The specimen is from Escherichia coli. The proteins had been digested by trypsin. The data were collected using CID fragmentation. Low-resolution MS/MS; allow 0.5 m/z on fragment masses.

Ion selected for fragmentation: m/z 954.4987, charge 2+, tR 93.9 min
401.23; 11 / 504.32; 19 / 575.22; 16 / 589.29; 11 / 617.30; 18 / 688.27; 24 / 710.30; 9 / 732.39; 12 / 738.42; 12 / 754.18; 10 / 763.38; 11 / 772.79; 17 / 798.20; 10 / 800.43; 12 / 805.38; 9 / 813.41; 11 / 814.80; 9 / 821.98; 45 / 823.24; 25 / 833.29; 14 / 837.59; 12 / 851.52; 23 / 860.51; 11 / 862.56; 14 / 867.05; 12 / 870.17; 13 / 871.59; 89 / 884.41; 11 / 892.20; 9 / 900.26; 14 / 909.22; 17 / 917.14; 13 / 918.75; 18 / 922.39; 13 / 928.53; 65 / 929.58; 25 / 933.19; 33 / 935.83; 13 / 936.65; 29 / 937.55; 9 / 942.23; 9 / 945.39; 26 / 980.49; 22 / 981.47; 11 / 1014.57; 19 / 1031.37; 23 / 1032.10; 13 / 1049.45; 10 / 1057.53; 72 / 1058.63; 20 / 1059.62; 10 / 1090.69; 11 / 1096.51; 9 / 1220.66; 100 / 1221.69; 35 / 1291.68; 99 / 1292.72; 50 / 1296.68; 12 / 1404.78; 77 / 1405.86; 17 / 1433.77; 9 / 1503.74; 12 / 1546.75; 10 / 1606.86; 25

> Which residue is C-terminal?
It is lysine (K).

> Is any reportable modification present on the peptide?
No, there is none to report.

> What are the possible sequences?
FEGAVIAYEPVWAIGTGK
Confidence: very strong, 99%

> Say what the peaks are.
b5 504.32
a6 589.29
b6 617.30
b7 688.27
y7 732.39
b8 851.52
y9 928.53
y9 M+1 929.58
p-H2O++ 945.39
b9 980.49
b9 M+1 981.47
y10 1057.53
y10 M+1 1058.63
y11 1220.66
y11 M+1 1221.69
y12 1291.68
y12 M+1 1292.72
y13 1404.78
y13 M+1 1405.86
b13 1433.77
y14 1503.74
b14 1546.75

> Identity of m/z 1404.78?
The peak at m/z 1404.78 comes from y13, that is, the last 13 residues (IAYEPVWAIGTGK), charge 1+.

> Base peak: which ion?
m/z 1220.66 corresponds to y11, i.e. the last 11 residues (YEPVWAIGTGK), charge 1+.

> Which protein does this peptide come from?
Triosephosphate isomerase (tpiA, P0A860), residues 159 to 176.